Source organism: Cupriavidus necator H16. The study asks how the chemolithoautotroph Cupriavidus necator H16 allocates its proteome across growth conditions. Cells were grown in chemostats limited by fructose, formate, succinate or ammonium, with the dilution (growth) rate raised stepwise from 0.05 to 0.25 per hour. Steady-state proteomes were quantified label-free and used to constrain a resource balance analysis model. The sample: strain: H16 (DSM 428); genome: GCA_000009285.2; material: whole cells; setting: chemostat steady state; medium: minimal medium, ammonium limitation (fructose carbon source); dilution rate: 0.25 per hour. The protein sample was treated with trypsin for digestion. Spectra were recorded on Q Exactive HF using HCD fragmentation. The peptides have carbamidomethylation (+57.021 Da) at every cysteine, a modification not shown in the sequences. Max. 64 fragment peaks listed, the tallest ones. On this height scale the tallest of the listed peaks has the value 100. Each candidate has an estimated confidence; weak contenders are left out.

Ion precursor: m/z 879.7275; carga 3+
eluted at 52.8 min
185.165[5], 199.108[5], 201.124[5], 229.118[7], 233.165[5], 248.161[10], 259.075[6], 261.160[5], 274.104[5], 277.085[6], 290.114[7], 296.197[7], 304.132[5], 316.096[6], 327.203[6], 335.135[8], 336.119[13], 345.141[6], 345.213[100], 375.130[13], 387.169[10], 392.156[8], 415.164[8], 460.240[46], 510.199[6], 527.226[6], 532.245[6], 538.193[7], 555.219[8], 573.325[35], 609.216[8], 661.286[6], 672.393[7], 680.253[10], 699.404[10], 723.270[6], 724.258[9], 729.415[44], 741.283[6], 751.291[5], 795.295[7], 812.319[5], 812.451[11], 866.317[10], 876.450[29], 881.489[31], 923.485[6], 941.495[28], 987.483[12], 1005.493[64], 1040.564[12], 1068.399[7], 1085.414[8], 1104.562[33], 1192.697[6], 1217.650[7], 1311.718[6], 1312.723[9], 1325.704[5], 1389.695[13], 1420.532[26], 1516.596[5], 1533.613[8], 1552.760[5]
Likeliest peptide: GNYGYN(deam)AASGEYGDLVEM(ox)GVLDPTK [moderate] or GN(deam)YGYNAASGEYGDLVEM(ox)GVLDPTK [very low]
Source protein: Chaperonin GroEL (groEL, Q0KDR7) | Species: Cupriavidus necator | Neutral mass: 2636.161 Da
Identified fragments, assuming the first:
345.213 → y3
1005.493 → y9
460.240 → y4
729.415 → y7
573.325 → y5
1104.562 → y10
876.450 → y8
941.495 → y9-64
1420.532 → b14
336.119 → internal-GYN(deam)
375.130 → b4-17
1389.695 → y13
1040.564 → y10-64
987.483 → y9-18
812.451 → y8-64
248.161 → y2
724.258 → b7-17
555.219 → b5
1085.414 → b11
335.135 → b3
392.156 → b4
1533.613 → b15
1217.650 → y11
672.393 → y6
538.193 → b5-17
229.118 → internal-DL
795.295 → b8-17
1068.399 → b11-17
259.075 → internal-EM(ox)-18
527.226 → a5
327.203 → y3-18
723.270 → b7-18
741.283 → b7
277.085 → internal-EM(ox)
345.141 → internal-N(deam)AAS
201.124 → internal-DL-28
304.132 → internal-M(ox)GV
812.319 → b8
1516.596 → b15-17
1325.704 → y13-64
1552.760 → y14
199.108 → internal-PT
274.104 → internal-SGE